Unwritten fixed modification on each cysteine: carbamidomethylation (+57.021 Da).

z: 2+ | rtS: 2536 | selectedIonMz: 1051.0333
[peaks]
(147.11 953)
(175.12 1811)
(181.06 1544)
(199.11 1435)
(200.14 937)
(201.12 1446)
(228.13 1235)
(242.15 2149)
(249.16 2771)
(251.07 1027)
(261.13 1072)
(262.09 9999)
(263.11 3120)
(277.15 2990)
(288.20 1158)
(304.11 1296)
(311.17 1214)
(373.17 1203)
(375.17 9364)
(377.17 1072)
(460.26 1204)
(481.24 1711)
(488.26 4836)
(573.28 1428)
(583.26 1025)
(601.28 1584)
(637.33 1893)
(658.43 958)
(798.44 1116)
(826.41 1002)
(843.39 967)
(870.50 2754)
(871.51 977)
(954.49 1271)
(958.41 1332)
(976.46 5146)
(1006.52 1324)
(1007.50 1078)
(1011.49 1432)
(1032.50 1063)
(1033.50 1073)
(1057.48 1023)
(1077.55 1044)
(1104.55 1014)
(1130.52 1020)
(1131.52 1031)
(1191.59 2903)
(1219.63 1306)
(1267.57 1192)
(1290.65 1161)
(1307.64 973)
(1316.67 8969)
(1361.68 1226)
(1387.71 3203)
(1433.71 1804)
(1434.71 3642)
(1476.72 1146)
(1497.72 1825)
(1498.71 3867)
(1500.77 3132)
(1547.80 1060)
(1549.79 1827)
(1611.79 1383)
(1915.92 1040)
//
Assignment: EVSDGIIAPGYEPDALDVLK
Conf.: probable, 90%
Elemental formula: C94H149N21O33
Error: -5.1 ppm
Explained intensity: 22%
Bond coverage: 7 of 19
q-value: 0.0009
Observed mass: 2100.052 Da
Peak annotations: 147.11 = y1 | 658.43 = y6 | 870.50 = y8 | 1219.63 = y11 | 1316.67 = y12 | 1387.71 = y13 | 1500.77 = y14 | 601.28 = b6 | 573.28 = y10-NH3^2+ | 798.44 = y15-H2O^2+ | 583.26 = b6-H2O | 201.12 = a2 | 373.17 = internal SDGI

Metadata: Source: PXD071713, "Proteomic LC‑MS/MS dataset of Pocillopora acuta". Taxon: Pocillopora acuta. Experimental condition: material: whole larvae (pool of 10); time: planula larva. The protease here was trypsin. Measured on Q Exactive HF (HCD).